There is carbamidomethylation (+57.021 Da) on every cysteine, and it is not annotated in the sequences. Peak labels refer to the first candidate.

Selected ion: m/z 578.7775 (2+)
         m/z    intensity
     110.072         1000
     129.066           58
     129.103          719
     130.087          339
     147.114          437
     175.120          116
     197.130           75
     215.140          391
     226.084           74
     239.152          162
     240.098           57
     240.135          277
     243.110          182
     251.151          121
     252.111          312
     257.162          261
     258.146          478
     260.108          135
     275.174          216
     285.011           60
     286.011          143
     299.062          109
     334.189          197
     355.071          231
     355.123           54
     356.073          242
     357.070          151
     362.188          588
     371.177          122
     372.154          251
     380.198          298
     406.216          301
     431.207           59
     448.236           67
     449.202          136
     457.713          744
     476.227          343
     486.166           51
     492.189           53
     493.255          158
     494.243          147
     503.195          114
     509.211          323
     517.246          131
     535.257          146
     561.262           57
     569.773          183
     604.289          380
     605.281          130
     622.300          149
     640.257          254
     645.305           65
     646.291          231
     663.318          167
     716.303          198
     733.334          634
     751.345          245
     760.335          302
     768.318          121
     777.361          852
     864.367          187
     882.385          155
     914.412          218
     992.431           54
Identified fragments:
110.072,immonium H
129.103,y(1)-H2O
130.087,y(1)-NH3
147.114,y(1)
215.140,a(2)
243.110,internal NQ
251.151,internal LH
252.111,internal HN
257.162,y(2)-H2O
258.146,y(2)-NH3
260.108,internal MQ
275.174,y(2)
362.188,b(3)-H2O
372.154,internal NQE
380.198,b(3)
406.216,y(3)
449.202,y(7)-NH3(2+)
457.713,y(7)(2+)
476.227,b(4)-H2O
493.255,internal LHNQ
494.243,b(4)
503.195,internal NQEM
509.211,internal HNQE
517.246,y(4)-H2O
535.257,y(4)
569.773,parent-H2O(2+)
604.289,b(5)-H2O
605.281,b(5)-NH3
622.300,b(5)
645.305,y(5)-H2O
646.291,y(5)-NH3
663.318,y(5)
733.334,b(6)-H2O
751.345,b(6)
760.335,y(6)-NH3
777.361,y(6)
864.367,b(7)-H2O
882.385,b(7)
914.412,y(7)
992.431,b(8)-H2O
Best match: ELHNQEMQK
Conf.: high
PTMs: none
Error: +5.3 ppm
Matched intensity: 80%
Bond coverage: 7 of 8
Protein: Splicing factor, proline- and glutamine-rich (SFPQ, P23246)
Position in protein: 551-559
Order taken from the database: E1-L2

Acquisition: The sample comes from Homo sapiens. Fragment ions were generated by HCD.